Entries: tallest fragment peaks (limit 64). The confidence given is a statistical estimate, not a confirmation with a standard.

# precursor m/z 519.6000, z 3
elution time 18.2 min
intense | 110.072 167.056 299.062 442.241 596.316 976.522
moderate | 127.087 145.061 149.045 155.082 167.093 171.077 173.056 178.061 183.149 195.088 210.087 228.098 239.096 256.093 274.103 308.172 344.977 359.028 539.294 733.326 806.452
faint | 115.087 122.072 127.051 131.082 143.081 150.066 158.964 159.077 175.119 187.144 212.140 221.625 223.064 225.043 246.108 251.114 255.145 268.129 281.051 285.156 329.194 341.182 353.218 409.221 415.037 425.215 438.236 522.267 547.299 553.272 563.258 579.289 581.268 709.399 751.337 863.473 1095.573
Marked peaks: 175.119 y1 +R | 329.194 y3 +GP | 442.241 y4 +P(ox) | 221.625 y4++ | 539.294 y5 +P | 596.316 y6 +G | 709.399 y7 +I | 806.452 y8 +P | 863.473 y9 +G | 976.522 y10 +P(ox) | 173.056 b2 +DG | 274.103 b3 +T | 581.268 b6 +LGH | 751.337 b8 +P(ox)G | 255.145 y2-NH3 | 425.215 y4-NH3 | 522.267 y5-NH3 | 579.289 y6-NH3 | 256.093 b3-H2O | 563.258 b6-H2O | 733.326 b8-H2O | 145.061 a2 | 246.108 a3 | 553.272 a6 | 127.087 internal-GP-CO | 131.082 internal-GT-CO | 143.081 internal-P(ox)G-CO | 155.082 internal-GP | 159.077 internal-GT | 167.093 internal-GH-CO | 171.077 internal-P(ox)G | 195.088 internal-GH | 251.114 internal-HP(ox) | 268.129 internal-P(ox)GP | 308.172 internal-LGH | 409.221 internal-TLGH | 438.236 internal-P(ox)GPIG | 110.072 imm(H)
Top candidate: DGTLGHP(ox)GPIGPP(ox)GPR (confidence 75%)

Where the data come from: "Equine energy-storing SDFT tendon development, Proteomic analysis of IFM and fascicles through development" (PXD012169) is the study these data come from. Sample source (organism): Equus caballus. Peptides were produced with trypsin as the protease. Data were collected on Q Exactive.